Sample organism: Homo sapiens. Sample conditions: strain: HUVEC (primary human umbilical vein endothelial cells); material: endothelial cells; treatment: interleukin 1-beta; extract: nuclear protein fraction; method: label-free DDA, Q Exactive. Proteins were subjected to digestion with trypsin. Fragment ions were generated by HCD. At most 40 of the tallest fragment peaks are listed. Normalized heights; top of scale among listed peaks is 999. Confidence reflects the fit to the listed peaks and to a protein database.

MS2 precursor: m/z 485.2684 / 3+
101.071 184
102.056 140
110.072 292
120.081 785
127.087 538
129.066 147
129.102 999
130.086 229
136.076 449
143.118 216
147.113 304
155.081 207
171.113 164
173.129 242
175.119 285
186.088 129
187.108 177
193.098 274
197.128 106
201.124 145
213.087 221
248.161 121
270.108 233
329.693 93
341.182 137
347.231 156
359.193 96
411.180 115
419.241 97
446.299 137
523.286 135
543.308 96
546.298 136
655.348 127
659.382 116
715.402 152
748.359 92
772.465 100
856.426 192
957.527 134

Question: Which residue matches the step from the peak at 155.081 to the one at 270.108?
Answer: A residue mass of 115.027, that of aspartate (D), matches the observed gap of 115.027.

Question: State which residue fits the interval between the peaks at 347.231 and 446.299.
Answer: The distance between the peaks is 99.068, which fits the residue mass of valine (V), 99.068.

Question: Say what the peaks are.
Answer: y1 +K at 147.113, y3 +SL at 347.231, y4 +V at 446.299, y6^2 +PD at 329.693, y7 +G at 715.402, y9 +LE at 957.527, y10^2 +K at 543.308, b2 +GP at 155.081, b3 +D at 270.108, y1-H2O at 129.102, y1-NH3 at 130.086, a2 at 127.087, immonium E at 102.056

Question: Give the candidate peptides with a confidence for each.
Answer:
* GPDVKLEGPDVSLK | 99%